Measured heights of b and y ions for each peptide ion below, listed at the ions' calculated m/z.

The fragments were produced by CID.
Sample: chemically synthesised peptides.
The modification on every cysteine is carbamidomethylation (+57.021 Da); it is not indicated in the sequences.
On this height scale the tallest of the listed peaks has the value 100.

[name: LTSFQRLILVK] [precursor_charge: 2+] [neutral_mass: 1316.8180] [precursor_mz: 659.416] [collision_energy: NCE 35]
No.  m/z  Abund  assignment
1  215.14  3  b2+
2  246.18  21  y2+
3  359.27  29  y3+
4  423.75  8  b7++
5  449.24  1  b4+
6  472.35  11  y4+
7  480.29  21  b8++
8  508.83  4  y8++
9  536.83  18  b9++
10  552.35  32  y9++
11  577.30  5  b5+
12  585.43  7  y5+
13  586.36  6  b10++
14  602.87  21  y10++
15  733.40  14  b6+
16  741.53  8  y6+
17  846.48  25  b7+
18  869.59  7  y7+
19  959.57  82  b8+
20  1016.66  5  y8+
21  1072.65  100  b9+
22  1103.69  14  y9+
23  1171.72  88  b10+
24  1204.74  1  y10+
//

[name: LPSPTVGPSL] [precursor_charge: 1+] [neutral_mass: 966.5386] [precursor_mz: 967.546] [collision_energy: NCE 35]
No.  m/z  Abund  assignment
1  298.18  5  b3+
2  316.19  9  y3+
3  373.21  11  y4+
4  395.23  2  b4+
5  472.28  14  y5+
6  496.28  13  b5+
7  573.32  4  y6+
8  595.34  63  b6+
9  652.37  40  b7+
10  670.38  100  y7+
11  749.42  3  b8+
12  757.41  30  y8+
13  836.45  19  b9+
14  854.46  27  y9+
//

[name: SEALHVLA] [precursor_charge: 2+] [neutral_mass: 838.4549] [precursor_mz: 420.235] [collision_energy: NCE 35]
No.  m/z  Abund  assignment
1  203.14  6  y2+
2  217.08  44  b2+
3  288.12  8  b3+
4  302.21  3  y3+
5  312.20  2  y6++
6  319.17  5  b6++
7  375.71  100  b7++
8  376.72  3  y7++
9  401.20  8  b4+
10  439.27  11  y4+
11  538.26  8  b5+
12  552.35  9  y5+
13  623.39  73  y6+
14  637.33  15  b6+
15  750.41  41  b7+
16  752.43  1  y7+
//

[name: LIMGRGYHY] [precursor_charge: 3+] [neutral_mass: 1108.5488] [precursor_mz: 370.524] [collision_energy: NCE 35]
No.  m/z  Abund  assignment
1  227.18  8  b2+
2  376.68  2  y6++
3  442.20  100  y7++
4  498.74  15  y8++
//

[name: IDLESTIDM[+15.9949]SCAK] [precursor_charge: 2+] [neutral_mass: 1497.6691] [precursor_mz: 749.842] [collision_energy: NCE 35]
No.  m/z  Abund  assignment
1  229.12  4  b2+
2  342.20  9  b3+
3  378.18  9  y3+
4  465.21  23  y4+
5  471.24  25  b4+
6  514.72  1  y9++
7  558.28  6  b5+
8  579.24  3  y10++
9  612.25  18  y5+
10  635.79  41  y11++
11  659.32  14  b6+
12  693.30  4  y12++
13  727.27  100  y6+
14  772.41  14  b7+
15  840.36  46  y7+
16  887.44  10  b8+
17  941.41  37  y8+
18  1028.44  93  y9+
19  1034.47  9  b9+
20  1121.50  4  b10+
21  1157.48  22  y10+
22  1270.57  6  y11+
23  1281.53  3  b11+
24  1352.57  8  b12+
25  1385.59  2  y12+
//

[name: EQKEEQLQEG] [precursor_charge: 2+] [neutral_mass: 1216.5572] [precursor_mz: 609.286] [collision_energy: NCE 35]
No.  m/z  Abund  assignment
1  205.08  36  y2+
2  258.11  30  b2+
3  333.14  72  y3+
4  386.20  4  b3+
5  386.68  4  b6++
6  443.22  17  b7++
7  446.22  74  y4+
8  480.74  9  y8++
9  507.25  13  b8++
10  515.25  19  b4+
11  544.76  6  y9++
12  571.77  100  b9++
13  574.28  72  y5+
14  644.29  19  b5+
15  703.33  26  y6+
16  772.35  34  b6+
17  832.37  36  y7+
18  885.43  47  b7+
19  960.46  47  y8+
20  1013.49  53  b8+
//